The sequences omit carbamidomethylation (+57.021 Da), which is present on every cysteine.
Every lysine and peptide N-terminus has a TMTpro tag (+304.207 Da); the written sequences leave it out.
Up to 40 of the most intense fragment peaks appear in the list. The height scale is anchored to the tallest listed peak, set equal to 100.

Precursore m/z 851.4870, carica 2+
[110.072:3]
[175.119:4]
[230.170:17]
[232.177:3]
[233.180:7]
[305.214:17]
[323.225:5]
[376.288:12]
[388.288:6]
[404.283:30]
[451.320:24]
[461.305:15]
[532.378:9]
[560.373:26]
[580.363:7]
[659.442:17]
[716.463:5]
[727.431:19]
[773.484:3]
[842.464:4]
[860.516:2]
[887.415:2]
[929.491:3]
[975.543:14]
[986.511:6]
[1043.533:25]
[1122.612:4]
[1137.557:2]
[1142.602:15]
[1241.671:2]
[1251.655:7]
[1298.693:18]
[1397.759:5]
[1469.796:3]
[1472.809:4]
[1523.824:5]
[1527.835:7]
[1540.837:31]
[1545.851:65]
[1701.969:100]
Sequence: VGVVGGSDFEK [99%]
Mods: only the fixed ones | Molecular formula: C64[13C]14H126N14[15N]4O23 | Calculated mass: 1700.9594 Da | Bond coverage: 10 of 10 | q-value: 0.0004 | Protein match: Phosphomannomutase (PMM2, A0A9F3W0M4) | Protein's organism: Python bivittatus | Order not fixed by the main ion series: none
Fragment assignments: 451.320: y1, 580.363: y2, 727.431: y3, 842.464: y4, 929.491: y5, 986.511: y6, 1043.533: y7, 1142.602: y8, 1241.671: y9, 1298.693: y10, 404.283: b1, 461.305: b2, 560.373: b3, 659.442: b4, 716.463: b5, 773.484: b6, 860.516: b7, 975.543: b8, 1122.612: b9, 1251.655: b10, 376.288: a1, 532.378: a3, 1701.969: parent, 305.214: tag ion

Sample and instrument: Material from Python bivittatus was analysed. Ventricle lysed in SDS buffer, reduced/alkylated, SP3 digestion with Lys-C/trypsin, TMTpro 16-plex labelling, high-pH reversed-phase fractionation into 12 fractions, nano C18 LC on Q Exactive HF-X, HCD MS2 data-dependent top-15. The sample: material: heart ventricle tissue; mixed: pooled feeding timepoints (TMT multiplex). Digestion enzyme: trypsin. The instrument in this experiment was Q Exactive HF-X. Note that fragments of known charge are reported as if singly charged.